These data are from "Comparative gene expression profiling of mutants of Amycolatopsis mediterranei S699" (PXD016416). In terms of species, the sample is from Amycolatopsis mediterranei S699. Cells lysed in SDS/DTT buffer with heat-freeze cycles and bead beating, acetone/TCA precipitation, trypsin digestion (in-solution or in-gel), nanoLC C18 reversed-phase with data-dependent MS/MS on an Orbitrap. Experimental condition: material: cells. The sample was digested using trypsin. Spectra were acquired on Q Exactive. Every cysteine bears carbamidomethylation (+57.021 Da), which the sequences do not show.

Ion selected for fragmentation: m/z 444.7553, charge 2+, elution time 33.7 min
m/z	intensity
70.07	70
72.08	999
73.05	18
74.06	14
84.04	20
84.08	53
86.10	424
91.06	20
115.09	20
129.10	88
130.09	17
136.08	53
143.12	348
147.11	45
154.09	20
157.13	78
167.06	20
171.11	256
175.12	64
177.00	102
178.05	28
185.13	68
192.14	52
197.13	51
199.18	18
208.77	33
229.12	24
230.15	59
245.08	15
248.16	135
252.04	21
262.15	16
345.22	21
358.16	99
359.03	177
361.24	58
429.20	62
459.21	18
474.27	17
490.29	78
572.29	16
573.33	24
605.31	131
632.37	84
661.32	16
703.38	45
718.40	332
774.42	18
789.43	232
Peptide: VALDEITK
Posterior probability: 99%
Mods: none | Formula: C39H69N9O14 | Share of listed intensity explained: 78% | Bonds covered: 7 of 7 | Protein's organism: Amycolatopsis mediterranei
Marked peaks: {"72.08": "Imm-V", "74.06": "Imm-T", "84.04": "Imm-E-H2O", "84.08": "Imm-K-NH3", "86.10": "Imm-L/I", "129.10": "y(1)-H2O", "130.09": "y(1)-NH3", "143.12": "a(2)", "147.11": "y(1)", "157.13": "internal AL-CO", "171.11": "b(2)", "185.13": "internal AL", "229.12": "internal LD", "230.15": "y(2)-H2O", "245.08": "internal DE", "248.16": "y(2)", "358.16": "internal LDE", "361.24": "y(3)", "429.20": "internal ALDE", "459.21": "internal DEIT", "490.29": "y(4)", "605.31": "y(5)", "718.40": "y(6)", "789.43": "y(7)"}